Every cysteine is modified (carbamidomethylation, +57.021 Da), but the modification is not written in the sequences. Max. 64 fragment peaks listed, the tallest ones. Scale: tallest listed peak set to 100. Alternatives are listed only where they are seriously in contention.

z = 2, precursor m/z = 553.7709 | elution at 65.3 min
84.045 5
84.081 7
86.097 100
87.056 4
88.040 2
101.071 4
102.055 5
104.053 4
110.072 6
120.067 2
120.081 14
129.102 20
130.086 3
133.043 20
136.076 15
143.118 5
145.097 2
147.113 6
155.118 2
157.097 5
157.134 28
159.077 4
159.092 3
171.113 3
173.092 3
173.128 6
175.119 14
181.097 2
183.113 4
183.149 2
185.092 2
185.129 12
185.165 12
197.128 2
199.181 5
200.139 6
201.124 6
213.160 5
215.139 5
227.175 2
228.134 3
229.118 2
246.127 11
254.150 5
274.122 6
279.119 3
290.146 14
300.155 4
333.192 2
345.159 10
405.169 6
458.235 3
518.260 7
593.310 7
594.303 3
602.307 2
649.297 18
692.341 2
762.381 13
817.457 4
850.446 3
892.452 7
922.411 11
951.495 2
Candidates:
* ALCLMIDDR (confident, 99%)
Theoretical neutral mass: 1105.5260 Da
Intensity explained: 56%
Bond coverage: 7 of 8
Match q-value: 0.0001
Organism: Giardia intestinalis
Measured neutral mass: 1105.527 Da
Order not shown by the fragments: A1-L2
Interpreted peaks:
86.10 L/I immonium
88.04 D immonium
104.05 M immonium
133.04 C(cam) immonium
157.13 a2+
175.12 y1+
185.13 b2+
201.12 int(ID-CO)
229.12 int(ID)
246.13 int(LC-CO)
274.12 int(LC)
290.15 y2+
345.16 b3+
405.17 y3+
518.26 y4+
649.30 y5+
762.38 y6+
922.41 y7+

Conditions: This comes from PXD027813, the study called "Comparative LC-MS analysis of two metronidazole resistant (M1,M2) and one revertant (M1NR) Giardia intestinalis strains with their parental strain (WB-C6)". The sample was sourced from Giardia lamblia ATCC 50803. The sample: material: trophozoite cells; medium: TYI-S-33; strain: WB-C6; genotype: parental, metronidazole sensitive. Peptides were produced with trypsin as the protease. For these measurements the instrument was Q Exactive Plus and fragmentation was done by HCD.